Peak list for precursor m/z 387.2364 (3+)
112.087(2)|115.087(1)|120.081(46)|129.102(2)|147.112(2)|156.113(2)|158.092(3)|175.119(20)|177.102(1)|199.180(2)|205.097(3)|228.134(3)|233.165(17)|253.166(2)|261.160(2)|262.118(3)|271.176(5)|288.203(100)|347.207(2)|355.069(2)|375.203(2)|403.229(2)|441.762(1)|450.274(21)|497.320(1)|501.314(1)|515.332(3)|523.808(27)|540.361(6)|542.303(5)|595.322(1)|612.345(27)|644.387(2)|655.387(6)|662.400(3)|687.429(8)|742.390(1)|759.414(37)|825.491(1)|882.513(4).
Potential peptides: {"IFGGLIRDIR": 0.99}
Modified residues: none; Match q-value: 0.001; Organism: Mus musculus; Precursor neutral mass: 1158.687 Da; Order not shown by the fragments: L5-R7
Matched peaks: 112.087 -> R-NH3 immonium; 120.081 -> F immonium; 158.092 -> y1-NH3; 175.119 -> y1; 177.102 -> internal FG-CO; 205.097 -> internal FG; 228.134 -> internal GGL; 233.165 -> a2; 261.160 -> b2; 262.118 -> internal FGG; 271.176 -> y2-NH3; 288.203 -> y2; 347.207 -> a4; 375.203 -> b4; 403.229 -> y3; 441.762 -> y8-NH3++; 450.274 -> y8++; 523.808 -> y9++; 542.303 -> y4-NH3; 655.387 -> y5-NH3; 825.491 -> y7-NH3; 882.513 -> y8-NH3

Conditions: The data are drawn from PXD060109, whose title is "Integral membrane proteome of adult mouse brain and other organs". The origin of the sample is Mus musculus. Enzymatic digestion was performed using trypsin.